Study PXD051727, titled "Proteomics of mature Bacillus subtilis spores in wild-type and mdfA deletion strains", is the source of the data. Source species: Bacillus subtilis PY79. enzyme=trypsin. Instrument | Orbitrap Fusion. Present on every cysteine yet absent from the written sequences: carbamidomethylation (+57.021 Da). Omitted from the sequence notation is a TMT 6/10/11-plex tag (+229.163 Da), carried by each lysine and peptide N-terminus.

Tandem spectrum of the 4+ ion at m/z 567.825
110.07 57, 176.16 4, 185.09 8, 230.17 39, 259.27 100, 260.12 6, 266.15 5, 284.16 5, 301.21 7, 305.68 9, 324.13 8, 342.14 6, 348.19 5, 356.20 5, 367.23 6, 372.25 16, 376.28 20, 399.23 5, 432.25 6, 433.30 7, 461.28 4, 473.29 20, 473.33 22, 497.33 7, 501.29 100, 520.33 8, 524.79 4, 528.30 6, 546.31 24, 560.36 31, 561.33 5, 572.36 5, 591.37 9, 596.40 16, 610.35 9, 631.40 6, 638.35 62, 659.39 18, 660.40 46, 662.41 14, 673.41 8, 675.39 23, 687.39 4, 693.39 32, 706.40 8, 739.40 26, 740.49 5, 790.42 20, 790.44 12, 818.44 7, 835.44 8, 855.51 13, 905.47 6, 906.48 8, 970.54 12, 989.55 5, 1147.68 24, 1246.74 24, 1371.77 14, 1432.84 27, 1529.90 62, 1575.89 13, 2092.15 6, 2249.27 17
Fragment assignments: y(1) 376.28 | y(2) 473.33 | y(3) 560.36 | y(4) 675.39 | y(5) 790.42 | y(6) 1147.68 | y(7) 1246.74 | y(8)++ 673.41 | y(9) 1432.84 | y(10) 1529.90 | b(1) 301.21 | b(2) 372.25 | b(3) 501.29 | b(4) 638.35 | b(5) 739.40 | b(6)-H2O 818.44 | b(7)-H2O 905.47 | b(11)-H2O 1575.89 | a(3) 473.29 | a(4) 610.35 | PS internal 185.09 | PSV-H2O internal 266.15 | PSV internal 284.16 | VKN[+0.9840] internal 572.36 | VKN[+0.9840]D internal 687.39 | PSVVK internal 740.49 | PSVVKN[+0.9840] internal 855.51 | Imm-H 110.07 | whole tag 230.17
Best match: AAEHTPSVVKN[+0.9840]DSPK [0.99]
Calculated mass: 2267.2730 Da; Protein match: Uncharacterized protein YhcC (yhcC, P54587); Location: 56-70; Species: Bacillus subtilis; Order not fixed by the main ion series: none